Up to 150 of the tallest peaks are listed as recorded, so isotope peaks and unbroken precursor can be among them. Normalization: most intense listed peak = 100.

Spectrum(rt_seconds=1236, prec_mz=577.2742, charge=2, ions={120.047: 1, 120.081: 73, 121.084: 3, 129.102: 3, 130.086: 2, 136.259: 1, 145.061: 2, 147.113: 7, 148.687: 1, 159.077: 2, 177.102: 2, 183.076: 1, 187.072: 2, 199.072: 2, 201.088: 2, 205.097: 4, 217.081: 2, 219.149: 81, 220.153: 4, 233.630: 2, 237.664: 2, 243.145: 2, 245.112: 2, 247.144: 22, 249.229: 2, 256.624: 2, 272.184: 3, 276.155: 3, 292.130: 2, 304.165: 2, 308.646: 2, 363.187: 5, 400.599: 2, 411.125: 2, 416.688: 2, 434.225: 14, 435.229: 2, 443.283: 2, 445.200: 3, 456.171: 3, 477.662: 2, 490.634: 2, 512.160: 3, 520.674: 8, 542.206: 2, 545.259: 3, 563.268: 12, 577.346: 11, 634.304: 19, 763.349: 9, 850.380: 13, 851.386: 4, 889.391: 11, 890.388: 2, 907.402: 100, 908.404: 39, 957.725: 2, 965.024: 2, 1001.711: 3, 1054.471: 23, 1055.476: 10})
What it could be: {"VFGSEAEASEK": 0.99}
Modifications: none
Chemical formula: C49H76N12O20
Monoisotopic mass: 1152.5299 Da
Mass error: +3.4 ppm
Explained intensity: 88%
Bonds covered: 10 of 10
Species: Candidatus Thiodictyon
Neutral mass: 1152.534 Da
Stretches of unproven order: none
Ions assigned: 120.081 -> imm F; 121.084 -> imm F isotope; 129.102 -> y1-H2O+; 130.086 -> y1-NH3+; 145.061 -> internal GS; 147.113 -> y1+; 159.077 -> internal AS; 177.102 -> internal FG-CO; 183.076 -> internal EA-H2O; 199.072 -> internal SE-H2O; 201.088 -> internal EA; 205.097 -> internal FG; 217.081 -> internal SE; 219.149 -> a2+; 220.153 -> a2+ isotope; 247.144 -> b2+; 276.155 -> y2+; 292.130 -> internal FGS; 304.165 -> b3+; 363.187 -> y3+; 416.688 -> y8-H2O++; 434.225 -> y4+; 435.229 -> y4+ isotope; 445.200 -> y9-H2O++; 545.259 -> y5-H2O+; 563.268 -> y5+; 634.304 -> y6+; 763.349 -> y7+; 850.380 -> y8+; 851.386 -> y8+ isotope; 889.391 -> y9-H2O+; 890.388 -> y9-H2O+ isotope; 907.402 -> y9+; 908.404 -> y9+ isotope; 1054.471 -> y10+; 1055.476 -> y10+ isotope

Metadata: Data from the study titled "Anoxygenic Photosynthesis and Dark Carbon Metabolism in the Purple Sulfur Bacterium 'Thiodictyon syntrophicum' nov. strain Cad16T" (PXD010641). The sample was prepared from Candidatus Thiodictyon syntrophicum str. Cad16. Digestion protease: trypsin. Spectra were acquired by HCD fragmentation; the instrument was Q Exactive.